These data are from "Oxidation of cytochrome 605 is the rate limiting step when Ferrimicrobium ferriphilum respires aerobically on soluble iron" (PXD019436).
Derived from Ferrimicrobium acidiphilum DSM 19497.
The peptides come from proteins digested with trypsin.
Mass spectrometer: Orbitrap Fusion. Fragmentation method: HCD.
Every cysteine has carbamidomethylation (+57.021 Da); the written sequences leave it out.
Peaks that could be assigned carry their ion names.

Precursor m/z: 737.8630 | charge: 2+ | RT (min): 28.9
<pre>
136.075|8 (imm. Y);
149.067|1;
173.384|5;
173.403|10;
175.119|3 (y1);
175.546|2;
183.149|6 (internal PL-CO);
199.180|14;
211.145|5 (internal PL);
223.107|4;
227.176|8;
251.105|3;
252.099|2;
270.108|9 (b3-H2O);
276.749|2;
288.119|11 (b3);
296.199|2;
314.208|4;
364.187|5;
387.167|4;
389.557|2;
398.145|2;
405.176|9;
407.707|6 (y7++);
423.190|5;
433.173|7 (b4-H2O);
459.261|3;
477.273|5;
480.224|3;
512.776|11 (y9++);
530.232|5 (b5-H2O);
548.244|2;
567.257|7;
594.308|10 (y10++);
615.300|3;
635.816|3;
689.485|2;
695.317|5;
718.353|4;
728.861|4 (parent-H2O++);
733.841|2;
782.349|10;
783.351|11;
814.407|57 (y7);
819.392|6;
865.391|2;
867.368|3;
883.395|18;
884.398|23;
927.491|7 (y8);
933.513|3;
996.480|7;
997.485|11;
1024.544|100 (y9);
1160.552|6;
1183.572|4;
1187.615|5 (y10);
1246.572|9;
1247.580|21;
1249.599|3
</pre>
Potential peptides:
* EGTYPLPEAQVDR, probability 0.90
Modifications: none
Calculated monoisotopic mass: 1473.7100 Da
Error: +1.0 ppm
Matched intensity: 50%
Bond coverage: 5 of 12
Neutral mass: 1473.711 Da
Specificity: one end was not made by the enzyme
Order taken from the database: E1-T3, P7-D12